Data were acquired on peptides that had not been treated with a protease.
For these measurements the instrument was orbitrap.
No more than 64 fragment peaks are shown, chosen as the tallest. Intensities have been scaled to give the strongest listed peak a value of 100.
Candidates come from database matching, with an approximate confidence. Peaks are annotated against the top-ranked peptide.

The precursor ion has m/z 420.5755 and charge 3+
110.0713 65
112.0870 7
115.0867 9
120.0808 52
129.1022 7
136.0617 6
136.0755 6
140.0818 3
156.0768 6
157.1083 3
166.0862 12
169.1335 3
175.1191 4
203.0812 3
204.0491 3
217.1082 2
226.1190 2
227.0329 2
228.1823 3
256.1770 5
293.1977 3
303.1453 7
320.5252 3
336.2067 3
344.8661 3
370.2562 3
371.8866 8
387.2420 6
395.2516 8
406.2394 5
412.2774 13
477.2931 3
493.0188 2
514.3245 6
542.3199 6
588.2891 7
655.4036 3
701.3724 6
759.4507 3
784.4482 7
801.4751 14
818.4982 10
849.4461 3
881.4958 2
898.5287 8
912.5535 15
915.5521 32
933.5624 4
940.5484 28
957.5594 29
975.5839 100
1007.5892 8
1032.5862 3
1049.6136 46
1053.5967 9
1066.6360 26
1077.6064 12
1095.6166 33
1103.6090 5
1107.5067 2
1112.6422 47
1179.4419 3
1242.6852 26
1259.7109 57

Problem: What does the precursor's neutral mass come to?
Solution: With 1.00728 as the proton mass, (m/z − 1.00728) × 3 = 1258.705 Da.

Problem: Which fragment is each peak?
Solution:
ion	m/z
H immonium	110.0713
R-NH3 immonium	112.0870
b2-NH3++	120.0808
y1	156.0768
a2	228.1823
b2	256.1770
y2	303.1453
b3-NH3	395.2516
b3	412.2774
b6-NH3	784.4482
b6	801.4751
b7-NH3	940.5484
y8	1103.6090
precursor	1259.7109

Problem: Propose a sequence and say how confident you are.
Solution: RVREFIRFH
Reliability: 0.95

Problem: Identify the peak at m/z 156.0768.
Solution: mz=156.0768; ion=y1; description=the last residue (H), charge 1+

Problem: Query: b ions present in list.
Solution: b2, b3 and b6.

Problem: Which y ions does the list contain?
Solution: y1, y2 and y8.